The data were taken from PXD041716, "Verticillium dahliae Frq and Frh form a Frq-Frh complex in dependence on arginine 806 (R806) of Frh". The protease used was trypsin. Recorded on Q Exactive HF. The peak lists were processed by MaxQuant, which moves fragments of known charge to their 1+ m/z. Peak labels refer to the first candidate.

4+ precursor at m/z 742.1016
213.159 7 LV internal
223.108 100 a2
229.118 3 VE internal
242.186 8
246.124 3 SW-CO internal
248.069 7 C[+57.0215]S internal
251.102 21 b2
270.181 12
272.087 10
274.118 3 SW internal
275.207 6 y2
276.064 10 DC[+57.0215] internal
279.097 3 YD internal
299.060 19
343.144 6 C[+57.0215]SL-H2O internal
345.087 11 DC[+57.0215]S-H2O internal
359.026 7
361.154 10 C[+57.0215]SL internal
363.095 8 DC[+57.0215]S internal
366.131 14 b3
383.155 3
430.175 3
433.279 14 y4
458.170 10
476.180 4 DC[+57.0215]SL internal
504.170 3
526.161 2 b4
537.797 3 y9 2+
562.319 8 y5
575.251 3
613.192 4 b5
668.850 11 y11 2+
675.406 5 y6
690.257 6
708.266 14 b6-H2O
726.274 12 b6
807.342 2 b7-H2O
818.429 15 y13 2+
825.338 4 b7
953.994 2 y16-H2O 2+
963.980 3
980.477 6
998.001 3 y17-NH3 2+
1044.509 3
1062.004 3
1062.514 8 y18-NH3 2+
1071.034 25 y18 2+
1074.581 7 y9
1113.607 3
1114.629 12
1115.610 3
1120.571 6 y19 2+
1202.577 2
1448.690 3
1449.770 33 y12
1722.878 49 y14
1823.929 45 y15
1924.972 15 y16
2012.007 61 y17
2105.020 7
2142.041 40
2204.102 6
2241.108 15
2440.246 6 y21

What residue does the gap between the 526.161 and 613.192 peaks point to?
Gap 87.031: serine (S), residue mass 87.032.

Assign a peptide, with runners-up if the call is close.
SYDC[+57.0215]SLVESTTSWLFDRNEIEGTKK, probability 99%

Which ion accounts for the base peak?
m/z 223.108 corresponds to a2, i.e. the first 2 residues (SY), charge 1+, minus CO.